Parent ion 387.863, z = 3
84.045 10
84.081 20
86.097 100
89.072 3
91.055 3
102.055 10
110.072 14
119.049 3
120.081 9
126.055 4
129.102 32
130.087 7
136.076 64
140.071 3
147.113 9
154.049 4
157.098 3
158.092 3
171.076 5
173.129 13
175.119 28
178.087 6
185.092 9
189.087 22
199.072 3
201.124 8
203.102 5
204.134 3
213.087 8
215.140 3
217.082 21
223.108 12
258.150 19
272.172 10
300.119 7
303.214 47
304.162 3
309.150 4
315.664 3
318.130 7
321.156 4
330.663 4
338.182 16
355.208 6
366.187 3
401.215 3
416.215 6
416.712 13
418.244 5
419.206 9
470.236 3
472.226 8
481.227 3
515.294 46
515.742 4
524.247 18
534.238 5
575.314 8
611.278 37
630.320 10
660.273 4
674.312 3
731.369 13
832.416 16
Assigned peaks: {"y1 +R": 175.119, "y2 +K": 303.214, "y3 +D": 418.244, "y4 +P": 515.294, "y4++": 258.150, "y5 +D": 630.320, "y5++": 315.664, "y6 +T": 731.369, "y6++": 366.187, "y7 +T": 832.416, "y7++": 416.712, "y8+++ +E": 321.156, "b2 +LS": 201.124, "y1-NH3": 158.092, "y3-NH3": 401.215, "y8-H2O++": 472.226, "y9-H2O++": 515.742, "a2": 173.129, "internal DP-CO": 185.092, "internal SE-CO": 189.087, "internal SE-H2O": 199.072, "internal TT": 203.102, "internal DP": 213.087, "internal SE": 217.082, "internal SET-H2O": 300.119, "internal SET": 318.130, "imm. E-H2O": 84.045, "imm. K-NH3": 84.081, "imm. L/I": 86.097, "imm. E": 102.055}
ID: LSETTDPDKR [very high, 99%]
Explained intensity: 59% | Backbone bonds with an ion: 8 of 9 | Species: Mus musculus | Residues the ladder does not order: L1-S2

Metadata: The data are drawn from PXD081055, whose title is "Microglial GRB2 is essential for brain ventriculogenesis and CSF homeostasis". Species of origin: Mus musculus. The study asks how loss of the adaptor protein GRB2 in microglia affects brain development and cerebrospinal fluid homeostasis. Whole brains from control (Grb2 fl/fl) mice and hydrocephalic mice with microglia-specific Grb2 deletion (Cx3cr1-Cre Grb2 fl/fl) were compared by label-free proteomics. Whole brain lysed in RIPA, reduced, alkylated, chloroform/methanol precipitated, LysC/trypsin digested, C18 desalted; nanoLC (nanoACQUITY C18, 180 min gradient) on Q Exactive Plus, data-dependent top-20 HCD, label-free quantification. Proteolysis was carried out with trypsin. Measured on Q Exactive Plus (HCD).